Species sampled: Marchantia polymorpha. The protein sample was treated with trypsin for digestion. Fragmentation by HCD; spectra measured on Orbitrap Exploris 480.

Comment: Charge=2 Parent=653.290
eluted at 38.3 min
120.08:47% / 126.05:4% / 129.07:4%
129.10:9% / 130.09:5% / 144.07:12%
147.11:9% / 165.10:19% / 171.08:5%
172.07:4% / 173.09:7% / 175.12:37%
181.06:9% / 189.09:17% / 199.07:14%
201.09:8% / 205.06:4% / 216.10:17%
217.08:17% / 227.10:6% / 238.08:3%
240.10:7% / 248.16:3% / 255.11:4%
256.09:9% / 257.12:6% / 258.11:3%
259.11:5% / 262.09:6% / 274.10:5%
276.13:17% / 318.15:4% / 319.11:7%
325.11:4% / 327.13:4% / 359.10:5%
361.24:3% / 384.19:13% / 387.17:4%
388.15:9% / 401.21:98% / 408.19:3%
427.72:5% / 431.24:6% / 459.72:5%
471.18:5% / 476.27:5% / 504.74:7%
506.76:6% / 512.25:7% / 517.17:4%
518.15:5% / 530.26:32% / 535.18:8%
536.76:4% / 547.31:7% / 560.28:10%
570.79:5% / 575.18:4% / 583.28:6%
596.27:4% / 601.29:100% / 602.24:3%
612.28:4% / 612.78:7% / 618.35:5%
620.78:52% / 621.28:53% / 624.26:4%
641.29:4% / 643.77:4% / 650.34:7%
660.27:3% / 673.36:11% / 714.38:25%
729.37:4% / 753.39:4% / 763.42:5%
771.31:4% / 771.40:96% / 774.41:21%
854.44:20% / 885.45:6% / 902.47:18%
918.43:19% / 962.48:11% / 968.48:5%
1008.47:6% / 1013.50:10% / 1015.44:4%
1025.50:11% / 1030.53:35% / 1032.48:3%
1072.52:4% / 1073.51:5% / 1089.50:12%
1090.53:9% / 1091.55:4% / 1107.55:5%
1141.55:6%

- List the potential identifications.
  1. DTGNM[Oxidation]GLAEPER [0.99]

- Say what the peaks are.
  172.07 = int. GN, 173.09 = int. AE-CO, 175.12 = y1, 189.09 = a2, 199.07 = b2-H2O, 201.09 = int. AE, 205.06 = int. M[Oxidation]G, 217.08 = b2, 227.10 = int. EP, 256.09 = b3-H2O, 262.09 = int. NM[Oxidation], 274.10 = b3, 318.15 = int. M[Oxidation]GL, 319.11 = int. GNM[Oxidation], 384.19 = y3-NH3, 388.15 = b4, 401.21 = y3, 427.72 = y8-CH4SO++, 459.72 = y8++, 471.18 = b5-CH4SO, 512.25 = y4-H2O, 517.17 = b5-H2O, 518.15 = b5-NH3, 530.26 = y4, 535.18 = b5, 575.18 = b6-NH3, 583.28 = y5-H2O, 601.29 = y5, 714.38 = y6, 753.39 = y7-H2O, 771.40 = y7, 854.44 = y8-CH4SO, 918.43 = y8, 968.48 = y9-CH4SO, 1015.44 = y9-NH3, 1025.50 = y10-CH4SO, 1032.48 = y9, 1089.50 = y10